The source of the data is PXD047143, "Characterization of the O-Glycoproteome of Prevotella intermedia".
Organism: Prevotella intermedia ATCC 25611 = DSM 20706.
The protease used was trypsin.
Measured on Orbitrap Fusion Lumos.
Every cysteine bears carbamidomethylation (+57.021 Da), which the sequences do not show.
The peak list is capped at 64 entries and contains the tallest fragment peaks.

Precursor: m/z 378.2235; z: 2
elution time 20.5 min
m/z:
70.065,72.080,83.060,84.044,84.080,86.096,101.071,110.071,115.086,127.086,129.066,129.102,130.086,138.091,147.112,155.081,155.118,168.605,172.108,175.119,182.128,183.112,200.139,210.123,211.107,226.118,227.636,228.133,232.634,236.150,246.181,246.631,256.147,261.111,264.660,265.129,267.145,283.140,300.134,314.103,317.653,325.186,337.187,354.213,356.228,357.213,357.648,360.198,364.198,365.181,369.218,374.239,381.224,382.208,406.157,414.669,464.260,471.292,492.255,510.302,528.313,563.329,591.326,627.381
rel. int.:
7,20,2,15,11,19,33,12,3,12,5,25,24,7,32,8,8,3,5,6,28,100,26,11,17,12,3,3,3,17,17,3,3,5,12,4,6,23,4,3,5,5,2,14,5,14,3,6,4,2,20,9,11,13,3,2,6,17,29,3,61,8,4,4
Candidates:
#1 QVGPQVK, probability 99%
Modifications: none
Monoisotopic mass: 754.4337 Da
Backbone bonds with an ion: 6 of 6
Observed mass: 754.432 Da
Stretches of unproven order: none
Fragment assignments:
70.065 imm P
72.080 imm V
84.044 imm Q-NH3
84.080 imm K-NH3
101.071 a1
127.086 int(GP-CO)
129.102 y1-H2O
130.086 y1-NH3
147.112 y1
155.081 int(GP)
200.139 a2
210.123 b2-H2O
211.107 b2-NH3
226.118 int(PQ)
227.636 y4-NH3^2
228.133 b2
236.150 y4^2
246.181 y2
256.147 y5-NH3^2
264.660 y5^2
267.145 b3-H2O
283.140 int(GPQ)
325.186 int(PQV)
354.213 a4
356.228 y3-H2O
357.213 y3-NH3
364.198 b4-H2O
365.181 b4-NH3
369.218 precursor-H2O^2
374.239 y3
382.208 b4
471.292 y4
492.255 b5-H2O
528.313 y5
591.326 b6-H2O
627.381 y6